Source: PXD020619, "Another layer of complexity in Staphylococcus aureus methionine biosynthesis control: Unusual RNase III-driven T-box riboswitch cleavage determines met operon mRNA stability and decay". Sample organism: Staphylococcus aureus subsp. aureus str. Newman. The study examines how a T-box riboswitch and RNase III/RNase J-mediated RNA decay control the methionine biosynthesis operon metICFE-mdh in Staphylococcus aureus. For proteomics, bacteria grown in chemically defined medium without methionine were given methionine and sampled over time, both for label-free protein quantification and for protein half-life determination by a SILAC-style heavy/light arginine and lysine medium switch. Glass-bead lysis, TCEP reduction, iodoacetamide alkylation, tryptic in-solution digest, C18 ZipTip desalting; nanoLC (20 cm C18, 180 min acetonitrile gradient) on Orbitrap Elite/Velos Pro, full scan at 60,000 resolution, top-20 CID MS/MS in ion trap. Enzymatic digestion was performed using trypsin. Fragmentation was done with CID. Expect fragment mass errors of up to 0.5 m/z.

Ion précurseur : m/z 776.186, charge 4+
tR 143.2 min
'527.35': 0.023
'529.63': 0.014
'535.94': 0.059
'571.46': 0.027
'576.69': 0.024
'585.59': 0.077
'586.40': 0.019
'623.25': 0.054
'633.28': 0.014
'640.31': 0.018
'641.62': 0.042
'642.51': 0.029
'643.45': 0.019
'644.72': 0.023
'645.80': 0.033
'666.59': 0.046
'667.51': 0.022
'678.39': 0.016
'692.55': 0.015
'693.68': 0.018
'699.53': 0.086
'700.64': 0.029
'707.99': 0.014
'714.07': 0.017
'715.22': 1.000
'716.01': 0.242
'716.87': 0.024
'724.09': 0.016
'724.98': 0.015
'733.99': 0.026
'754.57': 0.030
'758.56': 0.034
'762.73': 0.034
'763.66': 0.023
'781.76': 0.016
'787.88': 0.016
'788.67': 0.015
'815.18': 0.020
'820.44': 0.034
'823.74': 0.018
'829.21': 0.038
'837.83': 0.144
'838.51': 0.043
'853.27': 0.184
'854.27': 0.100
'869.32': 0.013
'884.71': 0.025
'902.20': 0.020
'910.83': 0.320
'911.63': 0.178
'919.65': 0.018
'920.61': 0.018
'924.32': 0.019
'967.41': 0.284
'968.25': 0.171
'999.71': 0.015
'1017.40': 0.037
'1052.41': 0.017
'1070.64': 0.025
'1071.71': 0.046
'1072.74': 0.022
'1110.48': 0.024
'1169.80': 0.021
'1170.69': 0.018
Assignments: 820.44 y7 | 715.22 y13 2+ | 853.27 y15 2+ +YL | 910.83 y16 2+ +D | 967.41 y17 2+ +I | 527.35 b5 | 1070.64 b10 | 1169.80 b11 +V | 699.53 b13 2+ +ID | 837.83 b15 2+ +YL | 1170.69 b11 13C
Possible peptides:
1. NKGVQLMLDAVIDYLPSPLDVKPIIGHR 0.99
Modified residues: none
Calculated mass: 3100.7107 Da
Share of listed intensity explained: 52%
Neutral mass: 3100.715 Da
Stretches of unproven order: N1-Q5, L6-A10, Y14-L15, P16-V21, K22-R28